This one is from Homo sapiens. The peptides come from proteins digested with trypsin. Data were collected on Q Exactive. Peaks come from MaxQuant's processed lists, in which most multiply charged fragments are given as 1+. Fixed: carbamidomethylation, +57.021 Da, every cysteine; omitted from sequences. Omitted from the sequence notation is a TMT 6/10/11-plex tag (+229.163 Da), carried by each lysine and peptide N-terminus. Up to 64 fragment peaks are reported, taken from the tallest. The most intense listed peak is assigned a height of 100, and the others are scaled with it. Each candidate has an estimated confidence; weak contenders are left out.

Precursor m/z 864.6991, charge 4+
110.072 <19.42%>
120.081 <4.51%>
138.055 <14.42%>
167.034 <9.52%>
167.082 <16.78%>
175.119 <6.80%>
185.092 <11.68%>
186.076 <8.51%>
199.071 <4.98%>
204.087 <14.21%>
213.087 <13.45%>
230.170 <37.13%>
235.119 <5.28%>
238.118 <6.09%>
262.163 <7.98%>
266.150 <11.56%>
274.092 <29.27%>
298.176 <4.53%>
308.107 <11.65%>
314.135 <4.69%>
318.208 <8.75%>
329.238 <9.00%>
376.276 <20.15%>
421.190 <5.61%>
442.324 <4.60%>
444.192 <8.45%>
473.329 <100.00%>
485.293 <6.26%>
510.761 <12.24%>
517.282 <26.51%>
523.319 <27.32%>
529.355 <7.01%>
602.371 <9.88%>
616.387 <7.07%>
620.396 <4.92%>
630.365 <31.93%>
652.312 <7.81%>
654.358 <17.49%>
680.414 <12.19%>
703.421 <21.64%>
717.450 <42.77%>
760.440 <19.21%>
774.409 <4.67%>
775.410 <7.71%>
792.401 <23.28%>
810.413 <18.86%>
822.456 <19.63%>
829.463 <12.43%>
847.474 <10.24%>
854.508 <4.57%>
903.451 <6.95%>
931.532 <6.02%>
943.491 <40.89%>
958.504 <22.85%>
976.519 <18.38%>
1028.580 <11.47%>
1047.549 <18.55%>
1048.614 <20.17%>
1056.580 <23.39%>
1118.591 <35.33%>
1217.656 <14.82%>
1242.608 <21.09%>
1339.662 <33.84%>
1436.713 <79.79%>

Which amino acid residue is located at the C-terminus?
Arginine, i.e. R.

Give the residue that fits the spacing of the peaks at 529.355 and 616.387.
The residue matching the gap of 87.032 is serine (S), residue mass 87.032.

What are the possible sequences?
VLSSSGSEAAVPSVCFLVPPPNQEAQEAVTR, 0.99

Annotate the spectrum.
imm. F: 120.081
y1+: 175.119
tag ion: 230.170
b1+: 329.238
CFL internal: 421.190
b2+: 442.324
PSVC internal: 444.192
b3+: 529.355
b4+: 616.387
b5+: 703.421
b6+: 760.440
y7+: 774.409
b7-H2O+: 829.463
b7+: 847.474
y8+: 903.451
b8-H2O+: 958.504
b8+: 976.519
b9+: 1047.549
b10+: 1118.591
b11+: 1217.656
y11+: 1242.608
y12+: 1339.662
y13+: 1436.713

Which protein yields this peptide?
Plectin (PLEC, Q15149), residues 978 to 1008.

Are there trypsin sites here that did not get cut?
Zero missed sites.